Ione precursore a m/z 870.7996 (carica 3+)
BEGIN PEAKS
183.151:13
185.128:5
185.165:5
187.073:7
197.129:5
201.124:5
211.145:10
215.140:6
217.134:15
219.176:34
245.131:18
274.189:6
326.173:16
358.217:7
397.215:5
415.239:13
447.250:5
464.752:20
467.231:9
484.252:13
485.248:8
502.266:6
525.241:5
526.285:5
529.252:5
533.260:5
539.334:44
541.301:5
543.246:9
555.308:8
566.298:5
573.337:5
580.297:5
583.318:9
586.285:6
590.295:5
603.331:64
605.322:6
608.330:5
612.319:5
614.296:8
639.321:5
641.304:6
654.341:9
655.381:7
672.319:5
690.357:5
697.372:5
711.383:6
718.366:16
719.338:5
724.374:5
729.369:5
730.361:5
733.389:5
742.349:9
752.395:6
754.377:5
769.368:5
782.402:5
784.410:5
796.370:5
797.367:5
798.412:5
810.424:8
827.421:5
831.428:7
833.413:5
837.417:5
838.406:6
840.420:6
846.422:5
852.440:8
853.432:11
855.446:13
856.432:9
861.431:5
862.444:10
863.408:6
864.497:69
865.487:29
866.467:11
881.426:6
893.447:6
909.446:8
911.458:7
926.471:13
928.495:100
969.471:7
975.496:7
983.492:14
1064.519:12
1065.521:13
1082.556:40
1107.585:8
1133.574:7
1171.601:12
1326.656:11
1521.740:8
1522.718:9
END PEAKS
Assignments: y5 at 603.331; y6 at 718.366; y7 at 831.428; y8 at 928.495; y8++ at 464.752; y11 at 1171.601; b6 at 543.246; b8 at 742.349; b10 at 926.471; b11 at 983.492; b12 at 1082.556; b14 at 1326.656; y4-NH3++ at 245.131; y5-CH4SO at 539.334; y8-CH4SO at 864.497; y8-NH3 at 911.458; b6-H2O at 525.241; b9-H2O at 837.417; b9-NH3 at 838.406; b10-NH3 at 909.446; b12-H2O at 1064.519; b12-NH3 at 1065.521; internal PLD at 326.173; internal PFL at 358.217; internal PFLG at 415.239; internal PFLGS at 502.266
Best hit: GGGEELAQLAGVPFLGSVPLDPALM[+15.9949]R, probability 90%
Chemical formula: C116H188N30O36S | Error: +9.4 ppm | Protein match: Cytosolic Fe-S cluster assembly factor NUBP2 (NUBP2, Q9Y5Y2) | Protein's organism: Homo sapiens | Measured neutral mass: 2609.377 Da | Residues whose order the peaks leave open: G1-L6, A7-Q8, L9-A10, P13-F14, G16-V18, P22-R26

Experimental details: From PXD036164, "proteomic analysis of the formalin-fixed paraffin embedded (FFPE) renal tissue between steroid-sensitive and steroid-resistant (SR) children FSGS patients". Derived from Homo sapiens. Sample details: material: kidney biopsy, formalin-fixed paraffin-embedded; clinical group: focal segmental glomerulosclerosis (children). Digestion protease: trypsin. Acquisition details: instrument Q Exactive HF, fragmentation HCD.